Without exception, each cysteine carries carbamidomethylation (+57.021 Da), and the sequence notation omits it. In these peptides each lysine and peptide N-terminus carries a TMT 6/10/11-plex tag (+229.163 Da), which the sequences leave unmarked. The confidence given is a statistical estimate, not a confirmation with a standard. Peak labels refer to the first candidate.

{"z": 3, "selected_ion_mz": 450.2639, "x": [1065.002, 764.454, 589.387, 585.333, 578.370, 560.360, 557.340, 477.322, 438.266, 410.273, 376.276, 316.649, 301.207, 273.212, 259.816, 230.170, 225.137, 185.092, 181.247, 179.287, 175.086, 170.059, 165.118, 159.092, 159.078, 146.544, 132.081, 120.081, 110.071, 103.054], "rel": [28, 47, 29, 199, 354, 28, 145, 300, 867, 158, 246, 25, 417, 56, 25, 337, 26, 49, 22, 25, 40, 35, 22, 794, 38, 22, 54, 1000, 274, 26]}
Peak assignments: 120.08 imm. F | 438.27 b2 | 159.09 imm. W | 301.21 b1 | 578.37 y3 | 230.17 intact tag | 477.32 y2 | 110.07 imm. H | 376.28 y1 | 585.33 b3 | 410.27 a2 | 557.34 a3 | 273.21 a1 | 764.45 y4 | 560.36 y3-H2O
Top candidate: AHFWTTK (99%)
Chemical formula: C59[13C]8H99N13[15N]2O14; Theoretical neutral mass: 1347.7705 Da; Precursor error: -0.5 ppm; Bonds covered: 6 of 6; Measured neutral mass: 1347.770 Da; Cleavage: one end was not made by the enzyme

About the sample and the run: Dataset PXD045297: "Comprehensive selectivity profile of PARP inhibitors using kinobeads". Organism(s): Homo sapiens. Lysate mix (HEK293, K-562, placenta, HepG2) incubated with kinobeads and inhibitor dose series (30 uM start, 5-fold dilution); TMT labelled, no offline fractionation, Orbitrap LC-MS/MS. Experimental condition: material: lysate mix of HEK293, K-562, HepG2 cells and placenta; method: kinobeads pull-down, TMT labelled. Proteins were digested with trypsin.